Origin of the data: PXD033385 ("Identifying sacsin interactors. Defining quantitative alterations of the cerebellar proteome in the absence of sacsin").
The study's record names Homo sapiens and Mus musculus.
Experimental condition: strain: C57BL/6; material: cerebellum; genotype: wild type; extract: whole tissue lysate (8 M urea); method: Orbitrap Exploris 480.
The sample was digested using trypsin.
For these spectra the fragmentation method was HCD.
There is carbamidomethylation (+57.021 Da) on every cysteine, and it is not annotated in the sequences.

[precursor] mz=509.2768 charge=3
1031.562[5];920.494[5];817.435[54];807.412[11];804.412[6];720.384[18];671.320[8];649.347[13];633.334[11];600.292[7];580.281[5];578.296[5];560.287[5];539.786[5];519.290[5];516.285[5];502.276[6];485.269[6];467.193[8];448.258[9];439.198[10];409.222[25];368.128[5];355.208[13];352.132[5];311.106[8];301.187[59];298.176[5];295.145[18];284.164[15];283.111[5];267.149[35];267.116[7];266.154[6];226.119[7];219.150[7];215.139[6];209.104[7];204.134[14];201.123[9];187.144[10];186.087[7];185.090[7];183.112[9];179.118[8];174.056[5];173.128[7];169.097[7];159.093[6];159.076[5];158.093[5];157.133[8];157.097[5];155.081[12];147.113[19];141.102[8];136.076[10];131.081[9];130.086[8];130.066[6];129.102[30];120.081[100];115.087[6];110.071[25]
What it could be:
  FFVTTLPAFFHAK (confidence 99%)
Mods: none
Share of listed intensity explained: 55%
Measured neutral mass: 1524.809 Da
Annotation:
1031.562[5] = y9;920.494[5] = unassigned;817.435[54] = y7;807.412[11] = unassigned;804.412[6] = unassigned;720.384[18] = y6;671.320[8] = unassigned;649.347[13] = y5;633.334[11] = unassigned;600.292[7] = int(PAFFH);580.281[5] = unassigned;578.296[5] = b5-18;560.287[5] = unassigned;539.786[5] = unassigned;519.290[5] = unassigned;516.285[5] = y9(2+);502.276[6] = y4;485.269[6] = unassigned;467.193[8] = unassigned;448.258[9] = unassigned;439.198[10] = unassigned;409.222[25] = y7(2+);368.128[5] = unassigned;355.208[13] = y3;352.132[5] = unassigned;311.106[8] = unassigned;301.187[59] = unassigned;298.176[5] = unassigned;295.145[18] = b2;284.164[15] = unassigned;283.111[5] = unassigned;267.149[35] = a2;267.116[7] = unassigned;266.154[6] = unassigned;226.119[7] = unassigned;219.150[7] = unassigned;215.139[6] = int(TL);209.104[7] = int(HA);204.134[14] = unassigned;201.123[9] = y2-17;187.144[10] = int(TL-28);186.087[7] = unassigned;185.090[7] = unassigned;183.112[9] = unassigned;179.118[8] = unassigned;174.056[5] = unassigned;173.128[7] = unassigned;169.097[7] = int(PA);159.093[6] = unassigned;159.076[5] = unassigned;158.093[5] = unassigned;157.133[8] = unassigned;157.097[5] = unassigned;155.081[12] = unassigned;147.113[19] = y1;141.102[8] = int(PA-28);136.076[10] = unassigned;131.081[9] = unassigned;130.086[8] = y1-17;130.066[6] = unassigned;129.102[30] = y1-18;120.081[100] = immonium F;115.087[6] = unassigned;110.071[25] = immonium H